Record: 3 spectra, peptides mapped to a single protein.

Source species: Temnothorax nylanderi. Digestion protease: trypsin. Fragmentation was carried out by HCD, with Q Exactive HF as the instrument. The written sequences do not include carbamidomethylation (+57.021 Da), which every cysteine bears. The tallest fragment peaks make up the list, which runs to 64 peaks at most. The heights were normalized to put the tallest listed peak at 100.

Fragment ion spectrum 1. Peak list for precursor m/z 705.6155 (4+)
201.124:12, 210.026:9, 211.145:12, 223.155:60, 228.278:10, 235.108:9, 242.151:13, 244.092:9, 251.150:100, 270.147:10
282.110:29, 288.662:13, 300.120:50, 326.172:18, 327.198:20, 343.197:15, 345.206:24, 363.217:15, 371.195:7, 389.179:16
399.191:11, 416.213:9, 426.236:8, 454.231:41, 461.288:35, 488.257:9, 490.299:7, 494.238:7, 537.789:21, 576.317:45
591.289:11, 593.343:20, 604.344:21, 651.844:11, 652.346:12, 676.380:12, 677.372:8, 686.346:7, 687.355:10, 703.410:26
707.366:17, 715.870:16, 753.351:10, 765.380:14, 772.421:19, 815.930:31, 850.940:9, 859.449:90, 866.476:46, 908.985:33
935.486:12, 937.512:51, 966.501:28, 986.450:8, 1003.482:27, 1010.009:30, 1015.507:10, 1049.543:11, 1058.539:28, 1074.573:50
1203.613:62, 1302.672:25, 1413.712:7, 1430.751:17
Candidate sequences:
1. HLPLDQPSDVSSLQVEHAYVNTLTR: very high, 99%
Labelled peaks: 490.299: y4; 604.344: y5 +N; 703.410: y6 +V; 866.476: y7 +Y; 937.512: y8 +A; 1074.573: y9 +H; 537.789: y9^2+; 1203.613: y10 +E; 1302.672: y11 +V; 651.844: y11^2+; 1430.751: y12 +Q; 715.870: y12^2+; 772.421: y13^2+ +L; 815.930: y14^2+ +S; 859.449: y15^2+ +S; 908.985: y16^2+ +V; 966.501: y17^2+ +D; 1010.009: y18^2+ +S; 1058.539: y19^2+ +P; 251.150: b2 +HL; 461.288: b4 +PL; 576.317: b5 +D; 288.662: b5^2+; 1003.482: b9; 1413.712: y12-NH3; 707.366: y12-NH3^2+; 850.940: y15-NH3^2+; 1049.543: y19-H2O^2+; 687.355: b6-NH3; 986.450: b9-NH3; 686.346: b13-H2O^2+; 223.155: a2; 201.124: int SL; 211.145: int LP; 235.108: int AY; 242.151: int LQ; 244.092: int DQ; 282.110: int PSD-H2O; 300.120: int PSD; 326.172: int PLD; 399.191: int PSDV; 416.213: int SSLQ; 454.231: int PLDQ; 494.238: int QVEH; 652.346: y11^2+ isotope

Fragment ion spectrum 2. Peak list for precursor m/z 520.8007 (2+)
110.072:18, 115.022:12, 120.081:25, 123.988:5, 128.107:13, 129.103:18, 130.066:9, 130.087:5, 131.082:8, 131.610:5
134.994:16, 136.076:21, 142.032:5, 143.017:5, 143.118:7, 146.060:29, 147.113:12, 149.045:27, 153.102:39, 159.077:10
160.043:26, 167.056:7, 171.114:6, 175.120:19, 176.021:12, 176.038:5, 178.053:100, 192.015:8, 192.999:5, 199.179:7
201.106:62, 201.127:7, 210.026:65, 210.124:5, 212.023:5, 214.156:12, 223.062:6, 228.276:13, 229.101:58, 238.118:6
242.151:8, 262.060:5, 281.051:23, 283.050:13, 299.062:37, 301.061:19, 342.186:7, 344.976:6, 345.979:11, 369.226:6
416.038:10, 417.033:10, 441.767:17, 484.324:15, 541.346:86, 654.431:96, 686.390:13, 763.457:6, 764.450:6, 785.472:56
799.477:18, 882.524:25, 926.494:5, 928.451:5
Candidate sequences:
1. GTPMIGPLVR: very high, 99%
Labelled peaks: 175.120: y1 +R; 484.324: y4 +PLV; 541.346: y5 +G; 654.431: y6 +I; 785.472: y7 +M; 882.524: y8 +P; 441.767: y8^2+; 159.077: b2 +GT; 238.118: b3-H2O; 131.082: a2; 342.186: int PMI

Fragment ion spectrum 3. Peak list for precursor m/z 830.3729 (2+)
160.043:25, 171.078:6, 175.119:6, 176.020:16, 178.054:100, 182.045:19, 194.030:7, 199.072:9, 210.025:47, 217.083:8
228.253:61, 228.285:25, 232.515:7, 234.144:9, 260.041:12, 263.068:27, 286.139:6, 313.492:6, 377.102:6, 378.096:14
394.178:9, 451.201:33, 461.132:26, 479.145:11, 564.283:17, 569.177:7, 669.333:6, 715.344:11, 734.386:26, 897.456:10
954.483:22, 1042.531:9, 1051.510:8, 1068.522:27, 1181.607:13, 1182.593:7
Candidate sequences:
1. DM(ox)DTINGYGLLGCSK: very high, 99%
Labelled peaks: 234.144: y2 +SK; 394.178: y3 +C; 451.201: y4 +G; 564.283: y5 +L; 734.386: y7 +GL; 897.456: y8 +Y; 954.483: y9 +G; 1068.522: y10 +N; 1181.607: y11 +I; 263.068: b2 +DM(ox); 378.096: b3 +D; 479.145: b4 +T; 1051.510: y10-NH3; 199.072: b2-CH4SO; 461.132: b4-H2O

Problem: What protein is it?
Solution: Fatty acid synthase (LOC112456262, A0A6J1PYK4, Temnothorax curvispinosus).